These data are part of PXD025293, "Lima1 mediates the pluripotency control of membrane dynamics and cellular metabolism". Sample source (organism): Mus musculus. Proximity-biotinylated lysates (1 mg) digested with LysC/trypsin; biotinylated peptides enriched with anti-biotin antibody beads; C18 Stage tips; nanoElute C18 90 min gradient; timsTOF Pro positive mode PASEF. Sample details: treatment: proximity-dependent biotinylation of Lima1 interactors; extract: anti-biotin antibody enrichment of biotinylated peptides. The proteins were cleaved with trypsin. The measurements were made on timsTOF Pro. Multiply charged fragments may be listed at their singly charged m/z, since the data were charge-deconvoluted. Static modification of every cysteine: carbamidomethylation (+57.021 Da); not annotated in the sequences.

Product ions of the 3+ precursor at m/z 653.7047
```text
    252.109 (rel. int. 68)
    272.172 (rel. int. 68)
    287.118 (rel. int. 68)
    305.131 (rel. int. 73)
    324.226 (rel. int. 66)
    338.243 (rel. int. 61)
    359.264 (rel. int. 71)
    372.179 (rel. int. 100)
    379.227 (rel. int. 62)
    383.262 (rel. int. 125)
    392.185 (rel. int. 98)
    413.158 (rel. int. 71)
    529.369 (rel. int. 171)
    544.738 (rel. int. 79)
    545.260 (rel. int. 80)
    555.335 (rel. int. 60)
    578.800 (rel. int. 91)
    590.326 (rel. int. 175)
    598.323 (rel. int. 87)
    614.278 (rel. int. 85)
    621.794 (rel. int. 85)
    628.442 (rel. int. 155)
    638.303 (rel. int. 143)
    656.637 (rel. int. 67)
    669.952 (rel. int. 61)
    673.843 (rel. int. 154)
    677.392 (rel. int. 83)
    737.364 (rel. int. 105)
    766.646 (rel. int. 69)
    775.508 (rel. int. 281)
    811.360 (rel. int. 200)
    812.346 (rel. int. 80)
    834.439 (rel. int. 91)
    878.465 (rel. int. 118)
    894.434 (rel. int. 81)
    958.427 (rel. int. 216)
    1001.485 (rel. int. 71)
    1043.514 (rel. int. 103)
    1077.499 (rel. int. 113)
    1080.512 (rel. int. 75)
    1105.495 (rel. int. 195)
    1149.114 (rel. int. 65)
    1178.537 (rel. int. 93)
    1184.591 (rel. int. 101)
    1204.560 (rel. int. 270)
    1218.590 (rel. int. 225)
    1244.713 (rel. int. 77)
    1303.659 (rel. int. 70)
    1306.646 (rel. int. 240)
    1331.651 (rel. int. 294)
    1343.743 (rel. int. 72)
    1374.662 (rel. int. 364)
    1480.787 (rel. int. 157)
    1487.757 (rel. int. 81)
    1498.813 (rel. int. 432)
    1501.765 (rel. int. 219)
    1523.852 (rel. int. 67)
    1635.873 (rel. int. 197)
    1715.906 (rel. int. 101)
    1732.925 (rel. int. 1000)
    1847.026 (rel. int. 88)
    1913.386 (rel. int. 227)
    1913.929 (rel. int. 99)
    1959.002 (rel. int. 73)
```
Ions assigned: {"324.23": "b3", "359.26": "y3", "372.18": "internal PHH", "383.26": "internal VAVL", "529.37": "y5", "614.28": "internal PHHQN", "628.44": "y6", "775.51": "y7", "1184.59": "b11", "1303.66": "a12", "1331.65": "b12", "1343.74": "y13-18", "1480.79": "y14-18", "1498.81": "y14", "1501.77": "b14", "1635.87": "y15", "1715.91": "y16-17", "1732.93": "y16"}
What it could be:
1) ILPHHQNT[-18.0106]GGFFVAVLVK, probability 0.35
Neutral mass: 1958.092 Da